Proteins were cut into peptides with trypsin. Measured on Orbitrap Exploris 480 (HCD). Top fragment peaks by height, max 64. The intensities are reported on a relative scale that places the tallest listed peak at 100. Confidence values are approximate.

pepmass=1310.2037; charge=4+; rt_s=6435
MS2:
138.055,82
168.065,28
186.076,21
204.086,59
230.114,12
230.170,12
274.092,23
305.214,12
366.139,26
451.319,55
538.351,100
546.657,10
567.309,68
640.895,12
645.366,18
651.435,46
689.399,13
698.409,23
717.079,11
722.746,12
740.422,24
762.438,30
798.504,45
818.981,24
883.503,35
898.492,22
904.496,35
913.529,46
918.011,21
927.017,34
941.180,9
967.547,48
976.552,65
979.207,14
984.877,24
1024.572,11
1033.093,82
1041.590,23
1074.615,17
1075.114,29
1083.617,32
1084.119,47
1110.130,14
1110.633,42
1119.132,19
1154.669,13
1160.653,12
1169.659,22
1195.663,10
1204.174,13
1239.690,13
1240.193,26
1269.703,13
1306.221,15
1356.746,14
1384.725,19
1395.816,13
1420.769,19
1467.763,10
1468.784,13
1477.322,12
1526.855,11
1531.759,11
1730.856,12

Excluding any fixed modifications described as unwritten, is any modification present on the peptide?
Yes, the peptide is modified: a TMTpro tag on the N-terminus, a TMTpro tag on K5, oxidation on M30 and a TMTpro tag on K39.

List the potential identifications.
(tmtpro)-FDPAK(tmtpro)LDQIESVITATSANTQLVLETLAQM(ox)DDLQDFLSK(tmtpro) [99%]

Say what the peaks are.
* 230.114 = TQ internal
* 305.214 = intact tag
* 451.319 = y1
* 538.351 = y2
* 567.309 = b2
* 640.895 = b6²⁺
* 651.435 = y3
* 689.399 = b7-H2O²⁺
* 698.409 = b7²⁺
* 762.438 = b8²⁺
* 798.504 = y4
* 818.981 = b9²⁺
* 883.503 = b10²⁺
* 913.529 = y5
* 918.011 = b11-H2O²⁺
* 927.017 = b11²⁺
* 967.547 = b12-H2O²⁺
* 976.552 = b12²⁺
* 1033.093 = b13²⁺
* 1041.590 = y6
* 1074.615 = b14-H2O²⁺
* 1075.114 = b14-NH3²⁺
* 1083.617 = b14²⁺
* 1084.119 = b14²⁺ iso1
* 1110.130 = b15-H2O²⁺
* 1110.633 = b15-NH3²⁺
* 1119.132 = b15²⁺
* 1154.669 = y7
* 1160.653 = b16-H2O²⁺
* 1169.659 = b16²⁺
* 1204.174 = b17-H2O²⁺
* 1239.690 = b18-H2O²⁺
* 1240.193 = b18-H2O²⁺ iso1
* 1269.703 = y8
* 1384.725 = y9
* 1395.816 = b7
* 1467.763 = y10-CH4SO
* 1531.759 = y10
* 1730.856 = y12

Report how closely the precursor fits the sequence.
Taking 1310.2044 as the calculated m/z, the error equals -0.6 ppm.

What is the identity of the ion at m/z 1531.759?
mz=1531.759; ion=y10; description=the last 10 residues (MDDLQDFLSK), charge 1+